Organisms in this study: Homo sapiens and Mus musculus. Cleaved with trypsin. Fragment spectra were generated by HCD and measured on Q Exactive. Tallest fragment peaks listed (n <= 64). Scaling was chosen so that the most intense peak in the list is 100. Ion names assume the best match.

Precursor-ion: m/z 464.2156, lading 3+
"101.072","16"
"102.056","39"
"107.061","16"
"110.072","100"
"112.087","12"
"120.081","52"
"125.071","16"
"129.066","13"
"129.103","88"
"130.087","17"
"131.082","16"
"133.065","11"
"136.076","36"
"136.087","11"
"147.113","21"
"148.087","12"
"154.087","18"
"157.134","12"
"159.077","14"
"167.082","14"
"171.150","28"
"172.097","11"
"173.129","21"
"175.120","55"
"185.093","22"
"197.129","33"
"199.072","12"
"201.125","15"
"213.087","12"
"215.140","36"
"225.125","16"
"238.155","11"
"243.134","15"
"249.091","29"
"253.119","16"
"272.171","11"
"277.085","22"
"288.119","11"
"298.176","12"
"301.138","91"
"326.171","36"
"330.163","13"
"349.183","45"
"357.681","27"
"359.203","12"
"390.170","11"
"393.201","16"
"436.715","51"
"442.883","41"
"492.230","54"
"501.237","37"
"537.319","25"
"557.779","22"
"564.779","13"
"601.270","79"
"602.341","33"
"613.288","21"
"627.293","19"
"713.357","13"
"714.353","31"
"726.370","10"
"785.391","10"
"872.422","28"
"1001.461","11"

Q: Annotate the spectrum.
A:
* 175.12 = y1
* 349.18 = y3
* 601.27 = y5
* 301.14 = y5 2+
* 714.35 = y6
* 357.68 = y6 2+
* 785.39 = y7
* 393.20 = y7 2+
* 872.42 = y8
* 436.72 = y8 2+
* 1001.46 = y9
* 501.24 = y9 2+
* 557.78 = y10 2+
* 277.09 = b2
* 390.17 = b3
* 492.23 = y9-H2O 2+
* 213.09 = b2-CH4SO
* 326.17 = b3-CH4SO
* 613.29 = b6-CH4SO
* 726.37 = b7-CH4SO
* 249.09 = a2
* 442.88 = precursor-CH4SO 3+
* 131.08 = internal SA-CO
* 159.08 = internal SA
* 215.14 = internal EL-CO
* 225.13 = internal EL-H2O
* 243.13 = internal EL
* 288.12 = internal ESA
* 102.06 = imm. E
* 110.07 = imm. H
* 112.09 = imm. R-NH3

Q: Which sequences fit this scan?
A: {"M[+15.9949]ELESALHDSSR": "high, 99%"}

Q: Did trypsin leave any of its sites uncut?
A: The peptide contains none.

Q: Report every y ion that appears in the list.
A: y1, y3, y5, y6, y7, y8, y9 and y10.